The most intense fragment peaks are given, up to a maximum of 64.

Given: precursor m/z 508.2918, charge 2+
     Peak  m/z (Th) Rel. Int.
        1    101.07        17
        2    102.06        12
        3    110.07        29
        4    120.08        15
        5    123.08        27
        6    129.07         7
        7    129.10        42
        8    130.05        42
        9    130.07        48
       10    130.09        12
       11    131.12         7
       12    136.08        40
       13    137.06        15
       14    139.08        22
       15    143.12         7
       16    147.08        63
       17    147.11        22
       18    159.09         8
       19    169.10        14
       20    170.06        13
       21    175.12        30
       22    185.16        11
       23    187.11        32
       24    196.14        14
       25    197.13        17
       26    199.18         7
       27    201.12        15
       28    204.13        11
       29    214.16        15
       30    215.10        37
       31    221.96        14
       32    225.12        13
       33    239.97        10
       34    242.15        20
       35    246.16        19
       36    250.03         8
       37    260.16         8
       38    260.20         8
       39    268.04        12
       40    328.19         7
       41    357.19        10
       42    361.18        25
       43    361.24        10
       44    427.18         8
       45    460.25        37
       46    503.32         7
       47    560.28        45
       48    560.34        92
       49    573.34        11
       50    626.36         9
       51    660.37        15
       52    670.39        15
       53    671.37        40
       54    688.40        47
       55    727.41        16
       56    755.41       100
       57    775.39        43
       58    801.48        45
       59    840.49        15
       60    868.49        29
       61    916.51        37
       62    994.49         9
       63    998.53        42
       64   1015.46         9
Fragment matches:
y1 +K 147.11
y2 +L 260.20
y3 +T 361.24
y5 +AA 503.32
y6 +G 560.34
y7 +Q 688.40
y8 +I 801.48
y9 +D 916.51
b2 +VD 215.10
b3 +I 328.19
y1-H2O 129.10
y1-NH3 130.09
y7-H2O 670.39
y7-NH3 671.37
a2 187.11
imm. Q 101.07
Peptide: VDIQGAATLK
ID confidence: confident
Runners-up: none close
PTMs: none | Matched intensity: 32% | Bond coverage: 8 of 9 | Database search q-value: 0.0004 | Order not fixed by the main ion series: none

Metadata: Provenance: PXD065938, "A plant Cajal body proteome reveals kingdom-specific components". Species of origin: Nicotiana benthamiana. Recorded for this sample: material: leaf; extract: streptavidin-enriched biotinylated proteins; treatment: biotin labelling; method: Q Exactive HF, top7; pooled peak list. Digestion enzyme: trypsin. The peak lists were processed by MaxQuant, which moves fragments of known charge to their 1+ m/z.